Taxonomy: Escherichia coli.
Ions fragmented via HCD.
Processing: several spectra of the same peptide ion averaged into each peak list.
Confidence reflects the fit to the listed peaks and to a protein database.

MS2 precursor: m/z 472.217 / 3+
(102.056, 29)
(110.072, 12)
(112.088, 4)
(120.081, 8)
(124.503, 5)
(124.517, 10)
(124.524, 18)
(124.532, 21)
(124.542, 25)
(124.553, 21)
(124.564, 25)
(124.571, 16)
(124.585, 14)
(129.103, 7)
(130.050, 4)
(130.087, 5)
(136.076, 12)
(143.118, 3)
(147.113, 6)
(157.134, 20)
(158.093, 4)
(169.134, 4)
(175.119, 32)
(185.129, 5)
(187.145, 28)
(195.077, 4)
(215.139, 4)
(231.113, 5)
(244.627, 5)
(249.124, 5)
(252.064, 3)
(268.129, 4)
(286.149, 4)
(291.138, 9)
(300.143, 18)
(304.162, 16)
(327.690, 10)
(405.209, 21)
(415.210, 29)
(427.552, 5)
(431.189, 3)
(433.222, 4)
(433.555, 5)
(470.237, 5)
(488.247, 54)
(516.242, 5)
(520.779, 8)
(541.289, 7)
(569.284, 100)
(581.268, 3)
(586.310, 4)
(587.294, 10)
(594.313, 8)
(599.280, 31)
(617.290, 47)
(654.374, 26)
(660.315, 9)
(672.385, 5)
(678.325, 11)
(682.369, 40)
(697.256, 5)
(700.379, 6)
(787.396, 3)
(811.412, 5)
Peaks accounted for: {"y1": 175.119, "y2": 304.162, "y3": 405.209, "b3": 433.222, "b5": 587.294, "b6": 700.379, "b7^2": 415.210, "y1-NH3": 158.093, "y2-H2O": 286.149, "y4-H3PO4": 488.247, "y4-H3PO4^2": 244.627, "y5-H3PO4": 617.290, "y5-H2O": 697.256, "y7-H3PO4": 787.396, "y9-H3PO4^2": 520.779, "y10-H3PO4^2": 594.313, "b5-H2O": 569.284, "b6-H2O": 682.369, "b7-H2O": 811.412, "a1": 102.056, "a2": 249.124, "a6": 672.385, "immonium R-NH3": 112.088, "immonium F": 120.081}
Top candidate: EFRPGIET(ph)TER (80%); alternatively EFRPGIETT(ph)ER (20%)
Taxon: Escherichia coli